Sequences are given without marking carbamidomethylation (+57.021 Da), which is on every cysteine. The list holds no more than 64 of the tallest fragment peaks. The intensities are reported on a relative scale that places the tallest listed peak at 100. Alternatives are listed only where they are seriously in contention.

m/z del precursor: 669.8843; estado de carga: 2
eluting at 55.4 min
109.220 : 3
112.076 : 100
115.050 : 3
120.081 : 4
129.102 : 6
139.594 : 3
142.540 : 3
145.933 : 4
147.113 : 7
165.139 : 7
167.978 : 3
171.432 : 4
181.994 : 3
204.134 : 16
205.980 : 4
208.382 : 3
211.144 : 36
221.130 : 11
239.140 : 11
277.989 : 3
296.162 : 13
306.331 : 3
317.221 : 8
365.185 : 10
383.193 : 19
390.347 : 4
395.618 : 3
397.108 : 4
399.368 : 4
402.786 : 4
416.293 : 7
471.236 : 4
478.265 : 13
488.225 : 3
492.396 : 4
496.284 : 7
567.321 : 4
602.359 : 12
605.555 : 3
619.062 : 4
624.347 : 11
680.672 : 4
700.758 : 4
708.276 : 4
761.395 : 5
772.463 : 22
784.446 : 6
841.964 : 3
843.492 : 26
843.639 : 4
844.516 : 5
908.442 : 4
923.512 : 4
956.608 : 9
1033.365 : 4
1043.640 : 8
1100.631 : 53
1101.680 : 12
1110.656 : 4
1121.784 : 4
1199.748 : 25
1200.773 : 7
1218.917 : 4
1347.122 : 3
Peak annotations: 112.076 (a1) | 129.102 (y1-H2O) | 147.113 (y1) | 204.134 (y2) | 211.144 (a2) | 221.130 (b2-H2O) | 239.140 (b2) | 296.162 (b3) | 317.221 (y3) | 365.185 (b4-H2O) | 383.193 (b4) | 416.293 (y4) | 478.265 (b5-H2O) | 496.284 (b5) | 567.321 (b6) | 602.359 (y6) | 624.347 (b7) | 772.463 (y8) | 843.492 (y9) | 1100.631 (y12)
Top hit: (ac)-PVGSLAGIGEVLGK
Match confidence: confident
Modified residues: acetylation on the N-terminus; Share of listed intensity explained: 65%; Backbone bonds with an ion: 11 of 13; Protein: Barrier-to-autointegration factor (BANF1, O75531); Location: 19-32

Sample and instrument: The sample was sourced from Homo sapiens. Digestion enzyme: trypsin. The fragmentation method was HCD.